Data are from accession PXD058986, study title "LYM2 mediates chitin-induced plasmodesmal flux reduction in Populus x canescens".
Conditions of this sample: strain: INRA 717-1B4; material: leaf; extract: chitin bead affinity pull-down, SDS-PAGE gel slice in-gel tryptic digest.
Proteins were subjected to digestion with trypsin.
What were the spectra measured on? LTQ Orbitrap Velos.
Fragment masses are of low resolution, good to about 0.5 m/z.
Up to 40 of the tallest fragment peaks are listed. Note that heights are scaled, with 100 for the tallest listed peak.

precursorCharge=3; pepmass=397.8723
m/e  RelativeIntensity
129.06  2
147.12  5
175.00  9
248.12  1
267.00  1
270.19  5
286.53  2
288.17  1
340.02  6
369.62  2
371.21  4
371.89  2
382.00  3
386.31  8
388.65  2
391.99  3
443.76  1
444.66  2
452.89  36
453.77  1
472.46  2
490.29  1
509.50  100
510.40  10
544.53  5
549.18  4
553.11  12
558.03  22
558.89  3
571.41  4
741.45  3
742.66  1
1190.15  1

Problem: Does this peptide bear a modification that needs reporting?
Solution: No, none.

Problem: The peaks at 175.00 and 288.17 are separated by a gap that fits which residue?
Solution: It works out to 113.17, which fits leucine or isoleucine (L/I) (residue mass 113.08).

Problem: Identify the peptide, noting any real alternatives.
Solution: SSLYGLGEHTK
Estimated probability: 0.99
Alternatives: n/a

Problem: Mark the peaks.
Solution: 175.00 -> b2, 270.19 -> b3-H2O, 288.17 -> b3, 371.21 -> y7^2+, 391.99 -> p-H2O^3+, 452.89 -> y8^2+, 509.50 -> y9^2+, 553.11 -> y10^2+, 571.41 -> y5, 741.45 -> y7

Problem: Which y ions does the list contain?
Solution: y5, y7, y8, y9 and y10.

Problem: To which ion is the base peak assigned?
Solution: The signal at m/z 509.50 corresponds to y9^2+, namely the last 9 residues (LYGLGEHTK), charge 2+.

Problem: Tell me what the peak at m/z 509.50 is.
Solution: The peak at m/z 509.50 is the ion y9^2+, which here means the last 9 residues (LYGLGEHTK), charge 2+.

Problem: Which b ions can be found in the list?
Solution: b2 and b3.